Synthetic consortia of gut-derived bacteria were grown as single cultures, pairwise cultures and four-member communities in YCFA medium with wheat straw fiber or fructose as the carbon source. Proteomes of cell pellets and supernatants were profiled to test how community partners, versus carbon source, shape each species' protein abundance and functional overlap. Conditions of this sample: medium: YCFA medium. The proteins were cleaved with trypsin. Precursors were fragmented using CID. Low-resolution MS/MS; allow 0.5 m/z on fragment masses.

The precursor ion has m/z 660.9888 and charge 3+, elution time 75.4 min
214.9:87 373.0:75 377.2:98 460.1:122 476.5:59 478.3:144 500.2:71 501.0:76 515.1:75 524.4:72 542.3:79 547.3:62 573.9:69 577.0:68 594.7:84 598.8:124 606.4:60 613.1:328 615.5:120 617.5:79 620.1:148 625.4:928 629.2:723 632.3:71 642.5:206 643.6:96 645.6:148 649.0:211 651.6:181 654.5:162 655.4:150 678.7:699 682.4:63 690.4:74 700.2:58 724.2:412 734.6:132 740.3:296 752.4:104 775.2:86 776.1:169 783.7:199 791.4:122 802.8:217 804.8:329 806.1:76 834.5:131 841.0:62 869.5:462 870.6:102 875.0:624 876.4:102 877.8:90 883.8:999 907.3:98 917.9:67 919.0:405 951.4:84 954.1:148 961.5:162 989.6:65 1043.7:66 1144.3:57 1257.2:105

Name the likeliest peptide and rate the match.
TIVTPEEMENLVFTDDK
Confidence in the match: firm, 99%

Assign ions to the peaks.
- y3, 377.2
- y8²⁺, 476.5
- y4, 478.3
- y10²⁺, 606.4
- y5, 625.4
- b11²⁺, 629.2
- b12²⁺, 678.7
- y6, 724.2
- b13²⁺ or b7-H2O, 752.4
- b14²⁺, 802.8
- y14²⁺, 834.5
- y15-H2O²⁺, 875.0
- y15²⁺, 883.8
- b16²⁺, 917.9
- y8, 951.4